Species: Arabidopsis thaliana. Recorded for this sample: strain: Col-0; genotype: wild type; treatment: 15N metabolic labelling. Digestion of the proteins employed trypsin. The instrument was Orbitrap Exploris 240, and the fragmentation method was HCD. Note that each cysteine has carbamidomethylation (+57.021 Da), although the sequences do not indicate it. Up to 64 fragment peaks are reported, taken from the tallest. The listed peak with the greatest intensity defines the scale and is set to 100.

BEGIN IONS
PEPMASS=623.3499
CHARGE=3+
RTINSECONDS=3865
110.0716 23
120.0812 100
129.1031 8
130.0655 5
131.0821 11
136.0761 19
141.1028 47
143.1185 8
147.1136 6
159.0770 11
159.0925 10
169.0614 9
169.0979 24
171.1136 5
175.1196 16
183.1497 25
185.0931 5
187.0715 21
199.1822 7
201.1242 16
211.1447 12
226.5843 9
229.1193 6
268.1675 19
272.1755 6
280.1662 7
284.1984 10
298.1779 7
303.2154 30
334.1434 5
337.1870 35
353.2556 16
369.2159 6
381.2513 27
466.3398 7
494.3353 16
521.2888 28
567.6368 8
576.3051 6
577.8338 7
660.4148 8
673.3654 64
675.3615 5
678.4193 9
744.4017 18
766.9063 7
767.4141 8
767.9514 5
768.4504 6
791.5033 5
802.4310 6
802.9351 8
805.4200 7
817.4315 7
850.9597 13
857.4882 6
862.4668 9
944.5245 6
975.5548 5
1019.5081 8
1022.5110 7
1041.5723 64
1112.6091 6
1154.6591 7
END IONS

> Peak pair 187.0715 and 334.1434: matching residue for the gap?
The gap comes to 147.0719. The residue that fits is phenylalanine (F), residue mass 147.0684.

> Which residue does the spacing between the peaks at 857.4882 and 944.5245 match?
Observed difference: 87.0363. Matching residue: serine (S). Residue mass: 87.0320.

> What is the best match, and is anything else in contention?
EGFPLGIIPSLAPASDKR
Conf.: near certain
Also possible: nothing close

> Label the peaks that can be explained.
175.1196 is y1 | 303.2154 is y2 | 576.3051 is y5 | 673.3654 is y6 | 337.1870 is y6²⁺ | 744.4017 is y7 | 857.4882 is y8 | 944.5245 is y9 | 1041.5723 is y10 | 521.2888 is y10²⁺ | 1154.6591 is y11 | 577.8338 is y11²⁺ | 767.9514 is y15²⁺ | 187.0715 is b2 | 334.1434 is b3 | 169.0614 is b2-H2O | 159.0770 is a2 | 141.1028 is int(AP-CO) | 143.1185 is int(LG-CO) | 169.0979 is int(AP) | 171.1136 is int(LG) | 183.1497 is int(PL-CO) | 185.0931 is int(PS) | 201.1242 is int(SL) | 211.1447 is int(PL) | 268.1675 is int(PLG) | 280.1662 is int(IPS-H2O) | 284.1984 is int(LGI) | 298.1779 is int(IPS) | 369.2159 is int(PSLA) | 381.2513 is int(PLGI) | 494.3353 is int(PLGII) | 120.0812 is immonium F | 768.4504 is y15²⁺ isotope

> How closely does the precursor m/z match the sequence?
Taking 623.3474 as the calculated m/z, the error equals +4.0 ppm.

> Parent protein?
Expressed protein (At2g44640, O80503), residues 56 to 73 (other genes whose proteins hold it: 1).

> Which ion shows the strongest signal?
For m/z 120.0812, the assignment is immonium F: the immonium ion of phenylalanine.

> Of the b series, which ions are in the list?
b2 and b3.